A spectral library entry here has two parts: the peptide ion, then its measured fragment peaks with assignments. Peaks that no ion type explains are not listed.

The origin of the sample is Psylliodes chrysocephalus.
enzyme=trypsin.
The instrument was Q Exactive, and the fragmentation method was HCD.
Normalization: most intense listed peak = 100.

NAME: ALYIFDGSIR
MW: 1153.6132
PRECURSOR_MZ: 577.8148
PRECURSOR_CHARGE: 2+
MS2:
picco 86.097: 59 <imm(L/I)>
picco 120.081: 58 <imm(F)>
picco 136.076: 100 <imm(Y)>
picco 157.134: 53 <a2>
picco 175.119: 14 <y1>
picco 185.128: 39 <b2>
picco 233.165: 16 <int IF-CO>
picco 235.109: 8 <int FD-CO>
picco 249.160: 48 <int LY-CO>
picco 261.159: 5 <int IF>
picco 263.102: 6 <int FD>
picco 277.152: 14 <int LY>
picco 348.191: 36 <b3>
picco 432.256: 33 <y4>
picco 547.284: 23 <y5>
picco 677.328: 2 <y6-NH3>
picco 694.352: 89 <y6>
picco 807.436: 44 <y7>
picco 970.500: 31 <y8>
Posterior probability: 99%

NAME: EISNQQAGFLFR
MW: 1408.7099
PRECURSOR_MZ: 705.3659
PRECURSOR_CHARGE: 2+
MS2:
picco 101.071: 6 <imm(Q)>
picco 102.055: 6 <a1>
picco 120.081: 8 <imm(F)>
picco 129.066: 6 <int AG>
picco 175.119: 26 <y1>
picco 202.082: 18 <int SN>
picco 215.139: 100 <a2>
picco 225.123: 15 <b2-H2O>
picco 243.108: 6 <int NQ>
picco 243.134: 20 <b2>
picco 257.124: 6 <int QQ>
picco 312.157: 15 <b3-H2O>
picco 322.187: 27 <y2>
picco 426.198: 9 <b4-H2O>
picco 435.271: 30 <y3>
picco 443.222: 4 <int ISNQ>
picco 444.207: 4 <b4>
picco 554.256: 15 <b5-H2O>
picco 555.245: 5 <b5-NH3>
picco 572.268: 5 <b5>
picco 575.784: 5 <y10-NH3++>
picco 582.341: 10 <y4>
picco 639.361: 65 <y5>
picco 710.398: 76 <y6>
picco 821.433: 9 <y7-NH3>
picco 838.457: 55 <y7>
picco 949.493: 12 <y8-NH3>
picco 966.515: 25 <y8>
picco 1080.559: 18 <y9>
picco 1150.572: 10 <y10-NH3>
picco 1167.591: 55 <y10>
Posterior probability: 99%

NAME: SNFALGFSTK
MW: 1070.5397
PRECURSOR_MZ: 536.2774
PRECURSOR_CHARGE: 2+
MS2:
picco 84.081: 1 <imm(K-NH3)>
picco 86.097: 12 <imm(L/I)>
picco 120.081: 25 <imm(F)>
picco 129.102: 4 <y1-H2O>
picco 130.086: 3 <y1-NH3>
picco 147.113: 6 <y1>
picco 174.087: 11 <a2>
picco 184.071: 3 <b2-H2O>
picco 185.056: 17 <b2-NH3>
picco 191.118: 7 <int FA-CO>
picco 202.082: 100 <b2>
picco 205.097: 1 <int GF>
picco 219.113: 7 <int FA>
picco 234.123: 3 <int NF-CO>
picco 242.149: 2 <int ALG>
picco 248.160: 10 <y2>
picco 262.118: 1 <int NF>
picco 274.120: 1 <int GFS-H2O>
picco 292.128: 1 <int GFS>
picco 317.180: 1 <y3-H2O>
picco 321.155: 1 <a3>
picco 331.141: 1 <b3-H2O>
picco 332.124: 10 <b3-NH3>
picco 333.154: 3 <int NFA>
picco 335.192: 21 <y3>
picco 349.151: 24 <b3>
picco 389.216: 1 <int FALG>
picco 403.161: 11 <b4-NH3>
picco 420.186: 8 <b4>
picco 482.262: 6 <y4>
picco 539.282: 44 <y5>
picco 634.350: 1 <y6-H2O>
picco 652.366: 45 <y6>
picco 705.386: 1 <y7-H2O>
picco 723.403: 37 <y7>
picco 870.471: 24 <y8>
Posterior probability: 99%

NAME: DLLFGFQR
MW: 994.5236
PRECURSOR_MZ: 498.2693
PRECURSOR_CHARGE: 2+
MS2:
picco 86.097: 59 <imm(L/I)>
picco 88.040: 2 <a1>
picco 101.071: 2 <imm(Q)>
picco 120.081: 26 <imm(F)>
picco 175.119: 12 <y1>
picco 201.123: 100 <a2>
picco 205.097: 1 <int FG>
picco 229.118: 79 <b2>
picco 233.165: 21 <int LF-CO>
picco 261.159: 7 <int LF>
picco 286.149: 5 <y2-NH3>
picco 303.176: 3 <y2>
picco 327.672: 2 <y5++>
picco 342.202: 13 <b3>
picco 450.246: 6 <y3>
picco 490.241: 2 <y4-NH3>
picco 507.268: 52 <y4>
picco 637.311: 4 <y5-NH3>
picco 654.336: 75 <y5>
picco 767.419: 28 <y6>
Posterior probability: 99%